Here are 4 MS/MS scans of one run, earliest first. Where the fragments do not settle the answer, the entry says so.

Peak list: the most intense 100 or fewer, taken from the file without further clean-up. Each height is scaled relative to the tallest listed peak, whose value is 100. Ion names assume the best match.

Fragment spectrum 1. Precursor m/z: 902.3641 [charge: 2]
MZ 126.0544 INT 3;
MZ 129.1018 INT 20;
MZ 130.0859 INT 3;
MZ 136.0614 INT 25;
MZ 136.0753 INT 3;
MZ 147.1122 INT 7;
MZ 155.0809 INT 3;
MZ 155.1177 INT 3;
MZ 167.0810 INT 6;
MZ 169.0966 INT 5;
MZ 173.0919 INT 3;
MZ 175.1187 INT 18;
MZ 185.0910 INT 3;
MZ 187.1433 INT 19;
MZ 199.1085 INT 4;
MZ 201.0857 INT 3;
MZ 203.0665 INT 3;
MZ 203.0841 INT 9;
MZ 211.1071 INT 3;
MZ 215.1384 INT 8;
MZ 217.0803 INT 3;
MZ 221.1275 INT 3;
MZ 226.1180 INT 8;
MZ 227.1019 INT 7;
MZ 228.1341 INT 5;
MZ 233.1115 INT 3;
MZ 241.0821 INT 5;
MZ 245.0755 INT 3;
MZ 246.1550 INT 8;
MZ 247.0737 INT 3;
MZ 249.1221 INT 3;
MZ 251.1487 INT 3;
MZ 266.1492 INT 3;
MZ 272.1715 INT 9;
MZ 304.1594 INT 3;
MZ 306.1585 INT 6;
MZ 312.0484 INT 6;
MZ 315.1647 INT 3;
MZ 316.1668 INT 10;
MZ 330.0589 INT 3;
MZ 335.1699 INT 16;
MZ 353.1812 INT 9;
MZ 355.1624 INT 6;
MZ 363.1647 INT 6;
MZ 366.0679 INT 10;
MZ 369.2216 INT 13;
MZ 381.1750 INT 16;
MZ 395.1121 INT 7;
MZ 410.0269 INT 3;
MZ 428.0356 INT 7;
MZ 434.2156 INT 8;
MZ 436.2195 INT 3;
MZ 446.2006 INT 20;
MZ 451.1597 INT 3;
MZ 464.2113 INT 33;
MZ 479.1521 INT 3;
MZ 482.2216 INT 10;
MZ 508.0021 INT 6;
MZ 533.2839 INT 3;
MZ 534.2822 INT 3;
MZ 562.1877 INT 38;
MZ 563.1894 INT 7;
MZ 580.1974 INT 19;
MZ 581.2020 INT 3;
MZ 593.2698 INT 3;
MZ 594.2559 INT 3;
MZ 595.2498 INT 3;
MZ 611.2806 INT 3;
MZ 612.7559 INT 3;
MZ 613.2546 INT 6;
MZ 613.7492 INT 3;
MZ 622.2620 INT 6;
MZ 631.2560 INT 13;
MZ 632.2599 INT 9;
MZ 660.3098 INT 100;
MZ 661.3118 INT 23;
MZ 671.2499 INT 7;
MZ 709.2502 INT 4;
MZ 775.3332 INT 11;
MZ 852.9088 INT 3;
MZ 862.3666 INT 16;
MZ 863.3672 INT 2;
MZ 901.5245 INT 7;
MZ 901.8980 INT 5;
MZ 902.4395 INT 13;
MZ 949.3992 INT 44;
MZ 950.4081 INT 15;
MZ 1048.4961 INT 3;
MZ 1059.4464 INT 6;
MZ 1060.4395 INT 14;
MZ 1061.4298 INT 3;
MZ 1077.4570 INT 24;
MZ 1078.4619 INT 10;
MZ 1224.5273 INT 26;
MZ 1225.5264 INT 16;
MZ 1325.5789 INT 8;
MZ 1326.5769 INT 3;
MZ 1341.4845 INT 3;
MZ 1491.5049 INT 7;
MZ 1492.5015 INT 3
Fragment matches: 660.3098 y5, 949.3992 y8, 562.1877 b5-18, 464.2113 internal-TFQS, 1224.5273 y10, 1077.4570 y9, 661.3118 y5 isotope, 187.1433 internal-LT-28, 580.1974 b5, 175.1187 y1, 1225.5264 y10 isotope, 381.1750 b4-98, 862.3666 y7, 950.4081 y8 isotope, 1060.4395 y9-17, 775.3332 y6, 482.2216 b5-98, 366.0679 b3, 1078.4619 y9 isotope, 1325.5789 y11, 434.2156 y3, 215.1384 internal-LT, 563.1894 b5-18 isotope, 227.1019 internal-PE, 306.1585 y2, 1059.4464 y9-18, 355.1624 internal-PEQ, 363.1647 internal-FQS, 199.1085 internal-PE-28, 709.2502 b6-18, 451.1597 a4, 479.1521 b4, 221.1275 internal-TF-28, 1326.5769 y11 isotope, 581.2020 b5 isotope, 249.1221 internal-TF, 203.0665 internal-SD, 863.3672 y7 isotope
Assignment: [Gln->pyro-Glu]-QSS[Phospho]LTFQSSDPEQMR
Assignment confidence: 0.70
Could also be: [Gln->pyro-Glu]-QS[Phospho]SLTFQSSDPEQMR (0.30)

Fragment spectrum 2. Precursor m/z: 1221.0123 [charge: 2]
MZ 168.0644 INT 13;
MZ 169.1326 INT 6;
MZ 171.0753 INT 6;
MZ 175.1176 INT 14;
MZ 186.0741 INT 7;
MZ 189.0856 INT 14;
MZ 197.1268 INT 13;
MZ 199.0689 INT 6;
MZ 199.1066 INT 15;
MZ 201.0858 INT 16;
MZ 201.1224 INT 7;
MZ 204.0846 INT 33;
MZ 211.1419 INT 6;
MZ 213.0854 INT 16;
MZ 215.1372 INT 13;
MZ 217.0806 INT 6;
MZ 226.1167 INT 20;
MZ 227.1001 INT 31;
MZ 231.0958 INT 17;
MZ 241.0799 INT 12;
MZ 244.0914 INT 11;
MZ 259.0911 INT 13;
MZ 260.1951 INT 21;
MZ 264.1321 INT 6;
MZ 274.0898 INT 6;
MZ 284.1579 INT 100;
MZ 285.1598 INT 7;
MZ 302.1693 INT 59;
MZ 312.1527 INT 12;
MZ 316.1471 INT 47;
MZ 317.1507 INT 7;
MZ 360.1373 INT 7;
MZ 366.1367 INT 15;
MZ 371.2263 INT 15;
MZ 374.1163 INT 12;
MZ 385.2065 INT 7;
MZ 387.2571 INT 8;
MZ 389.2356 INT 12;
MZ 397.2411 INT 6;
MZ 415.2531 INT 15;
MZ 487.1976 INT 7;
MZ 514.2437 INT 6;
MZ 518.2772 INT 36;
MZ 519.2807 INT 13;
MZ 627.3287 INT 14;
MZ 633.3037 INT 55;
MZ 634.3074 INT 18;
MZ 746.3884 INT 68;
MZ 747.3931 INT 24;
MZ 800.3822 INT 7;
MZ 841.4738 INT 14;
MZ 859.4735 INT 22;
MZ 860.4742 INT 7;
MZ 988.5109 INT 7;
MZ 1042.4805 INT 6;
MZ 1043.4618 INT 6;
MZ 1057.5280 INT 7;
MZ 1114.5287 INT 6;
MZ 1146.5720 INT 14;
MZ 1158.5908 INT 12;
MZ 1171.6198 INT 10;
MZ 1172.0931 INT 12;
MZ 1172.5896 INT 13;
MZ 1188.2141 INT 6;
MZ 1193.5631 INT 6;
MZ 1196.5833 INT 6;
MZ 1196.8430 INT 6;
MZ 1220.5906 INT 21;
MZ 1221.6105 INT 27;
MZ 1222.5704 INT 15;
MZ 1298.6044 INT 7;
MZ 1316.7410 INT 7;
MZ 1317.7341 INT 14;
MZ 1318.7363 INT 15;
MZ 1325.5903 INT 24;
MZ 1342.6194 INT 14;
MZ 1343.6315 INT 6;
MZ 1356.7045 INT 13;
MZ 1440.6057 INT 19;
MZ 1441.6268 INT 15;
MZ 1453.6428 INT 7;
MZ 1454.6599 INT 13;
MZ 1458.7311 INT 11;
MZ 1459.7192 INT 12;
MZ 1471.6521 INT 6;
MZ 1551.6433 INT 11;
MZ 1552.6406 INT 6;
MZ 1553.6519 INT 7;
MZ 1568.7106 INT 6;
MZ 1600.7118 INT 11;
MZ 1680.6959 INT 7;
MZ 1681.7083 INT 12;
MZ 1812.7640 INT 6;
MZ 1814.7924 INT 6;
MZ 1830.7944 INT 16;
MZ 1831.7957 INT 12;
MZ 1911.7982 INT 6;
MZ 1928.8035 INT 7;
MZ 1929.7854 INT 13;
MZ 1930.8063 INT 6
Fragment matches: 284.1579 b3-18, 746.3884 y6, 302.1693 b3, 633.3037 y5, 518.2772 y4, 1325.5903 y11-98, 747.3931 y6 isotope, 859.4735 y7, 260.1951 y2, 1440.6057 y12-98, 634.3074 y5 isotope, 231.0958 internal-TE, 213.0854 internal-TE-18, 415.2531 b4, 371.2263 y3-18, 627.3287 b6-18, 189.0856 b2, 197.1268 internal-IT-18, 215.1372 internal-IT, 259.0911 internal-EE, 519.2807 y4 isotope, 241.0799 internal-EE-18, 389.2356 y3, 1158.5908 y10-98, 374.1163 internal-EED, 387.2571 a4, 360.1373 internal-TEE, 988.5109 y8, 285.1598 b3-18 isotope, 1057.5280 y9-98, 201.1224 internal-SL, 487.1976 internal-LDEE, 860.4742 y7 isotope, 171.0753 b2-18, 397.2411 b4-18
Assignment: TSLITEEEDS[Phospho]TS[Phospho]EILDEELK
Assignment confidence: 0.75
Could also be: TSLITEEEDS[Phospho]T[Phospho]SEILDEELK (0.10); TSLITEEEDST[Phospho]S[Phospho]EILDEELK (0.10)
Species: Macaca mulatta

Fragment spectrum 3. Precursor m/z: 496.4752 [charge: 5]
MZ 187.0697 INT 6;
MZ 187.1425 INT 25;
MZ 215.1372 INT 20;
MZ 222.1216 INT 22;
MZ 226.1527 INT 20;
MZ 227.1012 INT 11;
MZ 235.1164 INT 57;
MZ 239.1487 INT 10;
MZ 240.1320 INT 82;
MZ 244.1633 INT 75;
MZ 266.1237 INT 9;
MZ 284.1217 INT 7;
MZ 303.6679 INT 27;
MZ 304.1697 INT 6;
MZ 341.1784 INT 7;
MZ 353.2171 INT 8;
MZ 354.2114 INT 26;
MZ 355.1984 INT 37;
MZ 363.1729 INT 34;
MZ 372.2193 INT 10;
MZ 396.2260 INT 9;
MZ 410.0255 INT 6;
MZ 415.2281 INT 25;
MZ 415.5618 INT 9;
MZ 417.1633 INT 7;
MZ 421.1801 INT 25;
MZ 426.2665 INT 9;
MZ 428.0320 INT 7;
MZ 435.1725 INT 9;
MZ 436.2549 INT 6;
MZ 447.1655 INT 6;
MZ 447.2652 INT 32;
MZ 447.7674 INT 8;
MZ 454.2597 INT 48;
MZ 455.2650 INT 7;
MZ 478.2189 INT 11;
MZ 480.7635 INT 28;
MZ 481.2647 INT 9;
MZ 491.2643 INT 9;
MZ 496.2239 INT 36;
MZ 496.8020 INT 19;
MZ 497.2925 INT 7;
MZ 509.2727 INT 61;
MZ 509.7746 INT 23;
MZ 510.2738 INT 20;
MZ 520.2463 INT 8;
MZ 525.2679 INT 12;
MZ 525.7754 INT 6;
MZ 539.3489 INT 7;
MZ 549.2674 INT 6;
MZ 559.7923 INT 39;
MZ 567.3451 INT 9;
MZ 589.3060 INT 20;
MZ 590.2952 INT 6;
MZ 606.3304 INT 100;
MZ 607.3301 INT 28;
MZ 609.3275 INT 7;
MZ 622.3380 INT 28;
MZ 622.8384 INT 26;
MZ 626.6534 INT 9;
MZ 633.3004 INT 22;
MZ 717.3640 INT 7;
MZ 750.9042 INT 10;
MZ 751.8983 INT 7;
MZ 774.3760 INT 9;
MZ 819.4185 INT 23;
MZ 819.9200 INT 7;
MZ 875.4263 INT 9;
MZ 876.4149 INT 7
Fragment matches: 606.3304 y5, 240.1320 b2-18, 244.1633 y2, 509.2727 y9(2+), 235.1164 internal-PH, 454.2597 b12(3+), 559.7923 y10(2+), 355.1984 y3-17, 363.1729 internal-PHQ, 607.3301 y5 isotope, 622.3380 b11-18(2+), 480.7635 y8(2+), 303.6679 y5(2+), 354.2114 y3-18, 622.8384 b11-18(2+) isotope, 187.1425 internal-TL-28, 421.1801 internal-PHAD, 819.4185 y15(2+), 509.7746 y9(2+) isotope, 510.2738 y9(2+) 2nd isotope, 226.1527 y2-18, 215.1372 internal-TL, 589.3060 y16(3+), 227.1012 internal-PE, 750.9042 b14-18(2+), 372.2193 y3, 567.3451 b5-18, 481.2647 y8(2+) isotope, 266.1237 internal-HQ, 491.2643 y4-18, 520.2463 internal-PHADV, 284.1217 internal-GPE, 609.3275 y11(2+), 341.1784 b3-18, 819.9200 y15(2+) isotope, 717.3640 internal-PEKPHQ, 304.1697 y5(2+) isotope, 187.0697 internal-AD
Assignment: EKTLLQKPHADVTGPEKPHQPK
Assignment confidence: 0.90
Could also be: nothing close
Modified residues: none; Residues whose order the peaks leave open: E1-Q6, P8-D11, P15-K17, P18-H19, P21-K22

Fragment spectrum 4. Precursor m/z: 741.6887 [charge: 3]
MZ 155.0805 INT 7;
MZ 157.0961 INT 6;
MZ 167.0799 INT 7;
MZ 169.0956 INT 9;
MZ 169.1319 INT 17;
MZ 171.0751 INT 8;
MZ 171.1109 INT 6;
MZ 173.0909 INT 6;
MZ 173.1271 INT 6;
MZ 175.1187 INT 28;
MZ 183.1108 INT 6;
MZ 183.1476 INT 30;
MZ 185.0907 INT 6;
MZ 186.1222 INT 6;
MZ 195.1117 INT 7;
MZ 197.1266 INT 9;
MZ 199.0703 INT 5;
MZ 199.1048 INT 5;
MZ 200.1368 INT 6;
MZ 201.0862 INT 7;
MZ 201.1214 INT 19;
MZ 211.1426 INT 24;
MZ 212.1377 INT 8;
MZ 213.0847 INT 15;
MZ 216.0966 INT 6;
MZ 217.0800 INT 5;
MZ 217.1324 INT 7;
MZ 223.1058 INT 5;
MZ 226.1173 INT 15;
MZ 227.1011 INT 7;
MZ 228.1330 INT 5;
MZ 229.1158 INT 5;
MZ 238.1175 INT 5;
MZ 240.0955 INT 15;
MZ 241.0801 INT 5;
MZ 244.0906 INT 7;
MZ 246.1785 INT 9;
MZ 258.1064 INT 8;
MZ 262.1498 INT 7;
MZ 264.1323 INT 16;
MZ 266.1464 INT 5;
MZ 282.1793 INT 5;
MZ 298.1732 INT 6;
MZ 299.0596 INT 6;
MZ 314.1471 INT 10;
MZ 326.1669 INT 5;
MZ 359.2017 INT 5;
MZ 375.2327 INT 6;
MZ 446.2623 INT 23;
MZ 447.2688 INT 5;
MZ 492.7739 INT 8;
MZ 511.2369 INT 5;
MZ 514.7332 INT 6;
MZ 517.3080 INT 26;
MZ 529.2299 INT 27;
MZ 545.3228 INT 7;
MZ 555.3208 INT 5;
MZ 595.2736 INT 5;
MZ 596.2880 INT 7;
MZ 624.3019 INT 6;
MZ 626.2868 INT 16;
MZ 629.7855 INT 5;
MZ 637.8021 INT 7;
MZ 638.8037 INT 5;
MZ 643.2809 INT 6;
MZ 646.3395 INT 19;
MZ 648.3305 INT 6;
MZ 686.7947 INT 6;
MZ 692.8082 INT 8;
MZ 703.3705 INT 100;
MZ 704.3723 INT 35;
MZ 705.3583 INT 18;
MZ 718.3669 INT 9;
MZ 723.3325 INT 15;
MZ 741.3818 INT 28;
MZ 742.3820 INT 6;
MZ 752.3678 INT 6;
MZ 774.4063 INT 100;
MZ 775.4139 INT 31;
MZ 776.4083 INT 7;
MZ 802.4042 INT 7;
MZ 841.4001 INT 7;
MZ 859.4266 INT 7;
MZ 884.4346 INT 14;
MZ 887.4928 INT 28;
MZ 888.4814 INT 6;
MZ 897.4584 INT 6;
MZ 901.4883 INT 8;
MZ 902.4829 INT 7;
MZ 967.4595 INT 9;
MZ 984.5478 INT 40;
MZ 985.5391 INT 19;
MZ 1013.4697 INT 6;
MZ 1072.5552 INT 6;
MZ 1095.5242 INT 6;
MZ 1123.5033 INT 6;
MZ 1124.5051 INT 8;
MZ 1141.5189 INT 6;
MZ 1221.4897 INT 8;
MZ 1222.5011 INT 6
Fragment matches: 703.3705 y7, 774.4063 y8, 984.5478 y10, 704.3723 y7 isotope, 775.4139 y8 isotope, 887.4928 y9, 175.1187 y1, 517.3080 y5, 626.2868 b7-98, 240.0955 internal-AGE-18, 967.4595 b10-98, 492.7739 y10(2+), 258.1064 internal-AGE, 1221.4897 b12-18, 262.1498 y2, 1222.5011 b12-18 isotope, 1141.5189 b12-98, 375.2327 y3, 216.0966 b3, 298.1732 internal-SPL, 282.1793 internal-PLA
Assignment: AGSPFS[Phospho]PPPFSSPLAGEAAISR
Assignment confidence: 0.90
Could also be: AGS[Phospho]PFSPPPFSSPLAGEAAISR (0.05)
Modified residues: phosphorylation on S6; Species: Macaca mulatta; Residues whose order the peaks leave open: A1-S3, P4-S12, G16-E17

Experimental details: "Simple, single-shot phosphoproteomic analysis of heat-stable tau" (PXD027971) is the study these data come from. Species in the dataset: Macaca mulatta and Rattus norvegicus. Conditions of this sample: material: dorsolateral prefrontal cortex; time: 25.3 years of age; age group: aged; extract: heat-stable fraction, TiO2 phosphopeptide enrichment. The proteins had been digested by trypsin. Acquisition was done on Q Exactive.